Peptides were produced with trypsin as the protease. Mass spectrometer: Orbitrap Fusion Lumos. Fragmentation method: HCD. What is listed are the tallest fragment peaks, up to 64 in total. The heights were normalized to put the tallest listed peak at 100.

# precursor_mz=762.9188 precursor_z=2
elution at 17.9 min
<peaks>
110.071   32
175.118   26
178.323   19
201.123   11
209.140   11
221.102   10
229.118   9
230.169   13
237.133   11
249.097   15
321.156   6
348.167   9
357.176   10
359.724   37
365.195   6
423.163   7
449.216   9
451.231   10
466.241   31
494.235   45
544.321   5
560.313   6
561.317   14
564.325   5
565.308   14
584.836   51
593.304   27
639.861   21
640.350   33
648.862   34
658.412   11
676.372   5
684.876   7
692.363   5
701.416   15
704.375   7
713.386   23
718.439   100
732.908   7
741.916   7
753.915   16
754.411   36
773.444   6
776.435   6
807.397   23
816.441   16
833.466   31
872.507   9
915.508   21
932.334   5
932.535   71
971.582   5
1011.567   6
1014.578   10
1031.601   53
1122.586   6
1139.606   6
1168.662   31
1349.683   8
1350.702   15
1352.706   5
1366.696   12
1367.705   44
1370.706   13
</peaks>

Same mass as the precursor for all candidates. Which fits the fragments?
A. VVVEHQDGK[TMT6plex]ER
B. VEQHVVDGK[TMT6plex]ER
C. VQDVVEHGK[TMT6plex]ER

Choice B, VEQHVVDGK[TMT6plex]ER.

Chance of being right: 0.99
Fragment matches: imm H 110.071, y1 175.118, a2 201.123, internal HV-CO 209.140, b2 229.118, whole tag 230.169, internal HV 237.133, b3 357.176, internal QHV 365.195, internal HVVD 451.231, a4 466.241, b4 494.235, a5 565.308, y8^2+ 584.836, b5 593.304, y9-H2O^2+ 639.861, y9-NH3^2+ 640.350, y9^2+ 648.862, y4-NH3 701.416, y10-H2O^2+ 704.375, y10^2+ 713.386, y4 718.439, precursor-H2O^2+ 753.915, precursor-NH3^2+ 754.411, b7 807.397, y5-NH3 816.441, y5 833.466, y6-NH3 915.508, y6 932.535, y7-NH3 1014.578, y7 1031.601, y8 1168.662